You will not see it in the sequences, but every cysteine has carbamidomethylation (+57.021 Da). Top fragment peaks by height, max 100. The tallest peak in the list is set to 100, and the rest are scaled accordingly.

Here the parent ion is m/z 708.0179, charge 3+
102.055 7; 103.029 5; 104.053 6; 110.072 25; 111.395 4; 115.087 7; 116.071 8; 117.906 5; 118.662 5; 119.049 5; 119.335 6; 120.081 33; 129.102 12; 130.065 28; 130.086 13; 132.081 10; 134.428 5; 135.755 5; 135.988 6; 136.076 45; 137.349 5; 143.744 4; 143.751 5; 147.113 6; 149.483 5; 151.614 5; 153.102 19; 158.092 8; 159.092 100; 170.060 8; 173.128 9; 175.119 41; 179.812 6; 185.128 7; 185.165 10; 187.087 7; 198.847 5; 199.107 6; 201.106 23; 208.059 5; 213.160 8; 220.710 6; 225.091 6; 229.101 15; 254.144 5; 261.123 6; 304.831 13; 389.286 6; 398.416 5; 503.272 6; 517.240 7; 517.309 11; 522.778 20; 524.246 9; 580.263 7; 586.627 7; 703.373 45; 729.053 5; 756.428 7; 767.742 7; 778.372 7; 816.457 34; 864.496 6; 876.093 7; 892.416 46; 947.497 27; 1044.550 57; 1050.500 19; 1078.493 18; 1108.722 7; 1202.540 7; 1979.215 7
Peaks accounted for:
ion	m/z
y1	175.12
y4	517.31
y6	703.37
y7	816.46
y8	947.50
y9	1044.55
y9++	522.78
b6	778.37
b7	892.42
b8	1078.49
y1-NH3	158.09
a8	1050.50
int. PM-CO	201.11
int. PM	229.10
imm E	102.06
imm M	104.05
imm Y	136.08
imm W	159.09
Candidate sequences:
1. YDRETLNWPMIGEQLTR - high
Calculated monoisotopic mass: 2121.0313 Da
Matched intensity: 55%
Precursor neutral mass: 2121.032 Da
Order not shown by the fragments: Y1-L6, G12-E13, Q14-T16

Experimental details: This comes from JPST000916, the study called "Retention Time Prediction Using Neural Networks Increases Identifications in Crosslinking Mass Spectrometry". The biological material was derived from Escherichia coli. The sample: strain: K-12 BW25113; material: cell lysate (soluble high molecular weight proteome); treatment: crosslinked with disuccinimidyl suberate; extract: SEC fractions pooled, SCX and hSAX fractionation; fraction: SCX 18, hSAX 10. Enzyme: trypsin. For these measurements the instrument was Q Exactive.